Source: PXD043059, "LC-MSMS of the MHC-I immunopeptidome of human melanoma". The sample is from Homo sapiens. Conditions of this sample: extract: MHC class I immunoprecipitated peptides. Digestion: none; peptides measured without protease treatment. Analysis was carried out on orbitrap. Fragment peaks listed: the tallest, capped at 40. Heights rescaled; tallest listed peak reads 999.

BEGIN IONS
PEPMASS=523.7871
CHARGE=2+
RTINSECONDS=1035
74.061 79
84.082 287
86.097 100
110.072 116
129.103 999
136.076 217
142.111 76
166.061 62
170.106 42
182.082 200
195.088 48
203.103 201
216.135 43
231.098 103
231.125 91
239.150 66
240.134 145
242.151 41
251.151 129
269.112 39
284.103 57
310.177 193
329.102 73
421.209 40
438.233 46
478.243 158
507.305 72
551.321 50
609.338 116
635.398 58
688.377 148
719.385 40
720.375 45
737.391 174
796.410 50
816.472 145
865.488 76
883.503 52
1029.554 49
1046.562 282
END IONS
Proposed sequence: TEKHLQKY
Match confidence: 99%
Could also be: none in contention
Monoisotopic mass: 1045.5556 Da
Intensity explained: 61%
Organism: Homo sapiens
Neutral mass: 1045.560 Da
Residues whose order the peaks leave open: T1-E2
Fragment ions: 84.08 -> imm K-17; 1046.56 -> p; 136.08 -> imm Y; 203.10 -> a2; 182.08 -> y1; 310.18 -> y2; 737.39 -> b6; 478.24 -> b4-18; 688.38 -> y5; 816.47 -> y6; 251.15 -> int HL; 609.34 -> b5; 110.07 -> imm H; 231.10 -> b2; 86.10 -> imm L/I; 74.06 -> a1; 865.49 -> b7; 507.31 -> int KHLQ; 551.32 -> y4; 438.23 -> y3; 720.38 -> b6-17; 242.15 -> int LQ; 719.39 -> b6-18; 421.21 -> y3-17